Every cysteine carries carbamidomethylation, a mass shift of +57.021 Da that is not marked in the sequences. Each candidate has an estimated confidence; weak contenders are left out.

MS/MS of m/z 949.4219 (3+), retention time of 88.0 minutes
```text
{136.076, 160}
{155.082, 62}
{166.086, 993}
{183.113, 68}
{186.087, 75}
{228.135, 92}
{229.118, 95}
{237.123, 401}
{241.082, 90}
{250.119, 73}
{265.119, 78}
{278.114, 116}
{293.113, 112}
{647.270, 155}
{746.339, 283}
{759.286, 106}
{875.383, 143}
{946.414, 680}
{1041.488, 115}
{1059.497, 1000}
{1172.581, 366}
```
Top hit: MKEEEVEALLAGQEDSNGCINYEAF (90%)
Modified residues: only the fixed ones; Molecular formula: C120H184N30O46S2; Calculated mass: 2845.2422 Da; Precursor error: +0.6 ppm; Share of listed intensity explained: 94%; Cleavages seen: 8 of 24; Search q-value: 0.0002; From protein: Myosin light chain 1/3, skeletal muscle isoform (Myl1, P05977); Position in protein: 157-181; Protein's organism: Mus musculus; Precursor neutral mass: 2845.244 Da
Matched peaks:
m/z 136.076: Y immonium
m/z 166.086: y1
m/z 186.087: int GQ
m/z 228.135: int IN
m/z 229.118: int EV
m/z 237.123: y2
m/z 250.119: int NY-CO
m/z 265.119: int YE-CO
m/z 278.114: int NY
m/z 293.113: int YE
m/z 647.270: b5
m/z 746.339: b6
m/z 875.383: b7
m/z 946.414: b8
m/z 1041.488: b9-H2O
m/z 1059.497: b9
m/z 1172.581: b10

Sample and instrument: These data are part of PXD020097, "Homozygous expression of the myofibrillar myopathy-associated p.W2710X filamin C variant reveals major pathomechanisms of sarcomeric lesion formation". Derived from Mus musculus. Conditions of this sample: material: soleus muscle fiber sarcoplasm, laser-microdissected; extract: tryptic digest. Protease for the digest: trypsin. Tandem mass spectra were obtained on Q Exactive.